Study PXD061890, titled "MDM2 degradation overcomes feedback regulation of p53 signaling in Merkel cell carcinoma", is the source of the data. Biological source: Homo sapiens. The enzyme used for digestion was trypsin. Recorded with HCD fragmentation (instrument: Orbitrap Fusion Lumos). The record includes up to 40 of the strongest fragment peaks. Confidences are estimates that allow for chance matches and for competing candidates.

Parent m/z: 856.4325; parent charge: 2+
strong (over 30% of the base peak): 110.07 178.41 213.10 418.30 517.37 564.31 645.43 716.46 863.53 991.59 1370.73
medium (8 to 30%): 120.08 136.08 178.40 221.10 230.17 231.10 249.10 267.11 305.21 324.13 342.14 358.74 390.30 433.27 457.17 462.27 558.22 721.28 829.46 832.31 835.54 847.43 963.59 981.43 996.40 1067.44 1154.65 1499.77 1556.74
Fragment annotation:
mz,ion
110.07,Imm-H
120.08,Imm-F
136.08,Imm-Y
213.10,y2
249.10,int(EH-H2O)
267.11,int(EH)
305.21,intact tag
324.13,y3-H2O
342.14,y3
390.30,a1
418.30,b1
457.17,y4
517.37,b2
558.22,y5
645.43,b3
716.46,b4
721.28,y6
832.31,y7-NH3
835.54,a5
847.43,prec-H2O++
863.53,b5
963.59,a6
991.59,b6
996.40,y8
1067.44,y9
1154.65,b7
1370.73,b9
1499.77,b10
Possible peptides:
* (tmtpro)-LVQAFQYTDEHG - 0.99
Chemical formula: C71[13C]7H115N17[15N]2O24; Calculated monoisotopic mass: 1710.8538 Da; Share of listed intensity explained: 78%; Protein match: Peroxiredoxin-2 (PRDX2, P32119); Peptide ends: one end was not made by the enzyme; Residues the ladder does not order: H11-G12